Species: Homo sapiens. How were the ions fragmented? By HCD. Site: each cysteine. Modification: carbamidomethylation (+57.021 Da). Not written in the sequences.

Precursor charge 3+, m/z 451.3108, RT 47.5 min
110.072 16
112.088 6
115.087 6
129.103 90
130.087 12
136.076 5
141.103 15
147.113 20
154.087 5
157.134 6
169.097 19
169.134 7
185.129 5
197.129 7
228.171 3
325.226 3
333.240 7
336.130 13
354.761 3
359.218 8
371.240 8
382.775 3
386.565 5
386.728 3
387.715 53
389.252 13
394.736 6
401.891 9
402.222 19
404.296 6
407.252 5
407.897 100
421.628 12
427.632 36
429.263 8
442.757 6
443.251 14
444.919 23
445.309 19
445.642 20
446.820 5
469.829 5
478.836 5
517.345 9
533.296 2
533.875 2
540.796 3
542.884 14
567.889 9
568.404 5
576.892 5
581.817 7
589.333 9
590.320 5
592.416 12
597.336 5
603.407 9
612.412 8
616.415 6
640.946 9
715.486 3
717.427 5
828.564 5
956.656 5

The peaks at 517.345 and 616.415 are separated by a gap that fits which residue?
Here the gap is 99.070, a match for valine (V) with its residue mass of 99.068.

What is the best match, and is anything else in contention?
APVKKLVVKGGKK
Posterior probability: 99%

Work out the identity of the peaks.
129.103 (y1-H2O), 427.632 (y12^3+), 445.642 (precursor-NH3^3+), 147.113 (y1), 169.097 (b2), 445.309 (precursor-H2O^3+), 141.103 (a2), 542.884 (y10^2+), 389.252 (y4), 130.087 (y1-NH3), 592.416 (y11^2+), 603.407 (b12^2+), 517.345 (y5), 640.946 (y12^2+), 371.240 (y4-H2O), 616.415 (y6), 478.836 (y9^2+), 956.656 (y9), 828.564 (y8), 715.486 (y7), 325.226 (int. PVK)